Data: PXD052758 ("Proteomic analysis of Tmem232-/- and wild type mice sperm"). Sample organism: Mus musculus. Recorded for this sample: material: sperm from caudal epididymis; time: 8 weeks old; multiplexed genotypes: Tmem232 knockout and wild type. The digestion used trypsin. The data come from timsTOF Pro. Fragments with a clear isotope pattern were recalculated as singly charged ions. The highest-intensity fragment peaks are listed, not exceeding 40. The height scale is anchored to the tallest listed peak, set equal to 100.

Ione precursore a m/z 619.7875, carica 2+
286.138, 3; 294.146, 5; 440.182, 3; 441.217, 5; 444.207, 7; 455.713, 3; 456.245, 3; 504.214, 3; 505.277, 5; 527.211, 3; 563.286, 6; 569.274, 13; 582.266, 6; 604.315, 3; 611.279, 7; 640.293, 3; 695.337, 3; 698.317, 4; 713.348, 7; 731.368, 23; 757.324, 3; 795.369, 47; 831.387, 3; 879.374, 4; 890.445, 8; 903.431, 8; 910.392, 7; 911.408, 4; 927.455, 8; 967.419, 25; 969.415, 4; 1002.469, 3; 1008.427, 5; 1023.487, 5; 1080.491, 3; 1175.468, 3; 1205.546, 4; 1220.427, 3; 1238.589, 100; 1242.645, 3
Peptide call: ASIGDPEGAFM(ox)K (prob. 99%)
Theoretical neutral mass: 1237.5649 Da
Error: -3.6 ppm
Matched intensity: 42%
Backbone bonds with an ion: 8 of 11
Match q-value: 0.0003
Protein: Leucine rich repeat containing 37A (Lrrc37a, B1AWG4)
Order taken from the database: A1-S2, G8-A9, M11-K12
Ions assigned: 294.146 is y2, 441.217 is y3, 569.274 is y5, 698.317 is y6, 795.369 is y7, 910.392 is y8, 967.419 is y9, 1080.491 is y10, 444.207 is b5, 505.277 is y5-CH4SO, 731.368 is y7-CH4SO, 611.279 is p-NH3^2, 286.138 is internal IGD